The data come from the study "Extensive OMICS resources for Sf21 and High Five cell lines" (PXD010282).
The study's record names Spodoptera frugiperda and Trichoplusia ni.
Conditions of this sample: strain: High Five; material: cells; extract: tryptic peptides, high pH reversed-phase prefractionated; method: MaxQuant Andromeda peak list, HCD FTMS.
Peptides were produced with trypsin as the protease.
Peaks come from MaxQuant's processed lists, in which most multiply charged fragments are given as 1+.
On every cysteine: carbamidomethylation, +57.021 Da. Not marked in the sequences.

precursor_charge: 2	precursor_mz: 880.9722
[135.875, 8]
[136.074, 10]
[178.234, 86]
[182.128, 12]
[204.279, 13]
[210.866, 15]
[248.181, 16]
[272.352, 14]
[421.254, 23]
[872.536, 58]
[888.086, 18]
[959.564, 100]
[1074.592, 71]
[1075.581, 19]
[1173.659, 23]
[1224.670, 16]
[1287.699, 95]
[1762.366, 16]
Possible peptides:
  VNM[Oxidation]LNVDSPLQIFVR, very likely, 90%
Modified residues: oxidation on M3
Monoisotopic mass: 1759.9291 Da
Mass error: +0.4 ppm
Share of listed intensity explained: 60%
Bonds covered: 6 of 14
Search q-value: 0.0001
From protein: Transmembrane GTPase Marf (LOC113504448, A0A7E5WP95)
Protein's organism: Trichoplusia ni
Residues whose order the peaks leave open: V1-L4, P9-I12, F13-R15
Assigned peaks:
ion	m/z
y3+	421.254
y7+	872.536
y8+	959.564
y9+	1074.592
y10+	1173.659
y11+	1287.699